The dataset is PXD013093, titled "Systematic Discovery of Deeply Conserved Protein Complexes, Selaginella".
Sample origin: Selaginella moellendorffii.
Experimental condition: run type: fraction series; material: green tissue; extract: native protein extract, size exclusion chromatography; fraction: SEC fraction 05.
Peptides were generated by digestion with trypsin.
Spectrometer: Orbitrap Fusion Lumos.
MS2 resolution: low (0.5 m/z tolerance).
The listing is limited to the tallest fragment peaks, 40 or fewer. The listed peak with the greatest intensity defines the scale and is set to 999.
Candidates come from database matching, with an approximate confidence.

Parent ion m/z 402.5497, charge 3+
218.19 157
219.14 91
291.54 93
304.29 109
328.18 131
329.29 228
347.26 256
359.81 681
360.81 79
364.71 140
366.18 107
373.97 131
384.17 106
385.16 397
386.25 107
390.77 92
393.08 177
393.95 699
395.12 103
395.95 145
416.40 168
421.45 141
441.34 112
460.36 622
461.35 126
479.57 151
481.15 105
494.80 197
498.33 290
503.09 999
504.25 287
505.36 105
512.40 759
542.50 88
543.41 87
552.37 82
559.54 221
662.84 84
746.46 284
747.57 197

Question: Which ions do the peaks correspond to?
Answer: 218.19 -> y2+; 304.29 -> y5++; 347.26 -> y3+; 373.97 -> b7++ or y10+++; 421.45 -> b8-H2O++; 460.36 -> y4+; 461.35 -> y4+ M+1; 503.09 -> y9++; 542.50 -> b5+; 746.46 -> b7+

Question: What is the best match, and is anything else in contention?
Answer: SLHGFGFIEAK, probability 99%